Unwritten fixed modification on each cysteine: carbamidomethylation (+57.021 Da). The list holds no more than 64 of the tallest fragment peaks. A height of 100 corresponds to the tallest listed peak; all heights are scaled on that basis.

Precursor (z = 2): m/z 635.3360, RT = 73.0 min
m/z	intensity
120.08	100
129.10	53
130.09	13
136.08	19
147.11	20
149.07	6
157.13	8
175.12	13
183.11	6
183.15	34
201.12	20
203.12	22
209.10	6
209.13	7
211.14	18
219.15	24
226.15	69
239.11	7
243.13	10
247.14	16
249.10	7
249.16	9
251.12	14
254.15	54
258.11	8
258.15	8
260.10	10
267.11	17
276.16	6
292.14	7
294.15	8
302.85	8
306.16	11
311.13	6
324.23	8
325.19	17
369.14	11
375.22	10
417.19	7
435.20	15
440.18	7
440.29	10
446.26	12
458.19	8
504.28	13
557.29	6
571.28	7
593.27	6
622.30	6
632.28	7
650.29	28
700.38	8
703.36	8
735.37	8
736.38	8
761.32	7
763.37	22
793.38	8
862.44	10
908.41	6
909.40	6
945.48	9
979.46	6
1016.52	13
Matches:
* [+26.0157]-NLALEEQAVEK (very likely)
Modifications: an acetaldehyde adduct on the N-terminus | Calculated monoisotopic mass: 1268.6612 Da | Matched intensity: 32% | Backbone bonds with an ion: 7 of 10 | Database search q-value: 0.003 | Protein match: Trigger factor (tig, B4EU52) | Precursor neutral mass: 1268.657 Da | Residues whose order the peaks leave open: N1-L2, L4-E5, E6-Q7
Assignments:
120.08	100	unassigned
129.10	53	y1-18
130.09	13	y1-17
136.08	19	unassigned
147.11	20	y1
149.07	6	unassigned
157.13	8	unassigned
175.12	13	unassigned
183.11	6	unassigned
183.15	34	unassigned
201.12	20	unassigned
203.12	22	unassigned
209.10	6	unassigned
209.13	7	unassigned
211.14	18	unassigned
219.15	24	unassigned
226.15	69	a2
239.11	7	unassigned
243.13	10	unassigned
247.14	16	unassigned
249.10	7	unassigned
249.16	9	unassigned
251.12	14	unassigned
254.15	54	b2
258.11	8	unassigned
258.15	8	y2-18
260.10	10	unassigned
267.11	17	unassigned
276.16	6	y2
292.14	7	unassigned
294.15	8	unassigned
302.85	8	unassigned
306.16	11	unassigned
311.13	6	unassigned
324.23	8	unassigned
325.19	17	b3
369.14	11	unassigned
375.22	10	y3
417.19	7	unassigned
435.20	15	unassigned
440.18	7	unassigned
440.29	10	unassigned
446.26	12	y4
458.19	8	int EEQA
504.28	13	unassigned
557.29	6	unassigned
571.28	7	unassigned
593.27	6	unassigned
622.30	6	unassigned
632.28	7	unassigned
650.29	28	unassigned
700.38	8	unassigned
703.36	8	y6
735.37	8	unassigned
736.38	8	unassigned
761.32	7	unassigned
763.37	22	unassigned
793.38	8	unassigned
862.44	10	unassigned
908.41	6	unassigned
909.40	6	unassigned
945.48	9	y8
979.46	6	unassigned
1016.52	13	y9

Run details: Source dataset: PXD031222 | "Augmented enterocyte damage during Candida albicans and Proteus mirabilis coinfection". The study covers Candida albicans and Proteus mirabilis HI4320. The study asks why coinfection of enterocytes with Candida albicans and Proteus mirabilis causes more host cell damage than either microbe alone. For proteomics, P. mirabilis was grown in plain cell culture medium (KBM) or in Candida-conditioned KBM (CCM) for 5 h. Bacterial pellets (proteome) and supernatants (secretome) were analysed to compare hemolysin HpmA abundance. Conditions of this sample: strain: HI4320; medium: KBM cell culture medium; treatment: none (unconditioned medium); time: 5 h. The proteins were cleaved with trypsin. Acquisition instrument: Q Exactive HF.